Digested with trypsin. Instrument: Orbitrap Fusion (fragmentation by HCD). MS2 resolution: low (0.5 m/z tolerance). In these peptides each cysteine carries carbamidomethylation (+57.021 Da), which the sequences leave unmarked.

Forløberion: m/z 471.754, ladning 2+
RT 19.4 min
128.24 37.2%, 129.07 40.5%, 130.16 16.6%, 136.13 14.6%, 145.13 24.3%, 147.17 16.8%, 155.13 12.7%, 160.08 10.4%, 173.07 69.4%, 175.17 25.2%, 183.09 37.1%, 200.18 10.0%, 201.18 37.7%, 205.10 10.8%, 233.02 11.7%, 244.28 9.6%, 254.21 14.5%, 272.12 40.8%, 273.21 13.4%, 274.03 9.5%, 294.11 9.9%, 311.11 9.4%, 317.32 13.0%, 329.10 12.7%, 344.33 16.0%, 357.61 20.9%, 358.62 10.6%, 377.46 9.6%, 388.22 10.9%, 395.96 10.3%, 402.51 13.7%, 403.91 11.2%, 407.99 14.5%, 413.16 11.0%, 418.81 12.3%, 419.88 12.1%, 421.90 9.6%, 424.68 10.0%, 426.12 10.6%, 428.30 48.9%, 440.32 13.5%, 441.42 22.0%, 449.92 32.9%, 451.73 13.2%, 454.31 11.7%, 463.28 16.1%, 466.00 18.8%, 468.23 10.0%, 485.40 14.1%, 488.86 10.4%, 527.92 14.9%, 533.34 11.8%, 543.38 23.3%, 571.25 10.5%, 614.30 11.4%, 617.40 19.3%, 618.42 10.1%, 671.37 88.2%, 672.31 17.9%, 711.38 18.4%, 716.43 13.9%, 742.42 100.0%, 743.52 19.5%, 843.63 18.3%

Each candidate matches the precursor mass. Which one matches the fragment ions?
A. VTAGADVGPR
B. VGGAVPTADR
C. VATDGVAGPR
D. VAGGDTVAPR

The answer is A, VTAGADVGPR. b and y ion matches: 11 for A, 3 for B, 8 for C and 7 for D.

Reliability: almost certain, 99%
Fragment annotation: 175.17: y1; 428.30: y4; 543.38: y5; 671.37: y7; 742.42: y8; 201.18: b2; 183.09: b2-H2O; 173.07: a2; 244.28: a3; 254.21: b3-H2O or y2-H2O; 272.12: y2 or b3; 329.10: y3 or b4; 614.30: b7 or y6; 672.31: y7+i; 743.52: y8+i